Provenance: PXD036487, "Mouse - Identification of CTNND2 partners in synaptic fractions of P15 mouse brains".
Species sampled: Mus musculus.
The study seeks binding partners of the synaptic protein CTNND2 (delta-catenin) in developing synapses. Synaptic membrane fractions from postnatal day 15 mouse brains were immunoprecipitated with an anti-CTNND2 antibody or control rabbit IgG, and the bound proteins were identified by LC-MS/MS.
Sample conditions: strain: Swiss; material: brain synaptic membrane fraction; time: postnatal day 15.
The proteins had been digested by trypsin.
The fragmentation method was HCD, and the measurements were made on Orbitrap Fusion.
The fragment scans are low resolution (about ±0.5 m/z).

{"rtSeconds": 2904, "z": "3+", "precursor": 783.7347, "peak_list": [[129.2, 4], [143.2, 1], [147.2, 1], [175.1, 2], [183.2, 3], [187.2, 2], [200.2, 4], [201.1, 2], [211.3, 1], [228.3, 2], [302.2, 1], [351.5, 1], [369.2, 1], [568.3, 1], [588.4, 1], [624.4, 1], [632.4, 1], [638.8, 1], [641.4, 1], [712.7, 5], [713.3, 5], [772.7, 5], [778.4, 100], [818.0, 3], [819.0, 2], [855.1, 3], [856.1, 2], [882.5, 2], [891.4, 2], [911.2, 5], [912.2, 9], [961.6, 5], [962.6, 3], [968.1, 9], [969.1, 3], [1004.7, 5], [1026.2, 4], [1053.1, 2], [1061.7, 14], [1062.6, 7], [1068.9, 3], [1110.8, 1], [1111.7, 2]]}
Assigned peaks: a2+ = 200.2; b2+ = 228.3; b7+ = 778.4; y14++ = 855.1; y15++ = 912.2; y16++ = 961.6; y17++ = 1026.2; y18++ = 1061.7
What it could be:
* QVAEVNHLEQQLEEANSVRR (prob. 99%)
Modifications: none
Molecular formula: C97H161N33O35
Precursor error: -0.4 ppm
Matched intensity: 61%
Backbone bonds with an ion: 6 of 19
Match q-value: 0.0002
Protein match: Serine/threonine-protein kinase MRCK alpha (Cdc42bpa, Q3UU96)
Residues: 502-521
Neutral mass: 2348.182 Da